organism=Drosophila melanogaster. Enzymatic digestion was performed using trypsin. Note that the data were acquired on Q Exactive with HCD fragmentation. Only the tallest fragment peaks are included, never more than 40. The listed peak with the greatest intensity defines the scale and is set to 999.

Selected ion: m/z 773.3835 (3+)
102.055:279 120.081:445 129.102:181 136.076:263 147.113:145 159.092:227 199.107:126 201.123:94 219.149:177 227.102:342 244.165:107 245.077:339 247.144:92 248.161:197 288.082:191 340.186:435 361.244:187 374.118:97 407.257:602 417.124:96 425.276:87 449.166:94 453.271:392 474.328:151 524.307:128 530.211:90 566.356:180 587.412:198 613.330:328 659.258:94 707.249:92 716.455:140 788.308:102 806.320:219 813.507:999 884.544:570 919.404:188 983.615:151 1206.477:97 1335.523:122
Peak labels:
147.11 → y1 +K
248.16 → y2 +T
361.24 → y3 +I
474.33 → y4 +L
587.41 → y5 +L
716.46 → y6 +E
813.51 → y7 +P
407.26 → y7^2
884.54 → y8 +A
983.62 → y9 +V
247.14 → b2 +VF
806.32 → b7
919.40 → b8 +I
1206.48 → b11 +GDD
1335.52 → b12 +E
129.10 → y1-18
788.31 → b7-18
219.15 → a2
199.11 → internal PE-28
227.10 → internal PE
245.08 → internal ED
288.08 → internal GDD
340.19 → internal PEL
374.12 → internal EDE
417.12 → internal GDDE
449.17 → internal FGED
453.27 → internal PELL
566.36 → internal PELLI
102.06 → imm E
120.08 → imm F
Matches: {"VFGEDEEIGDDEVAPELLITK": "near certain, 99%"}
Mass error: +3.2 ppm | Taxon: Drosophila melanogaster | Measured neutral mass: 2317.129 Da | Stretches of unproven order: V1-F2, G3-E7, G9-D11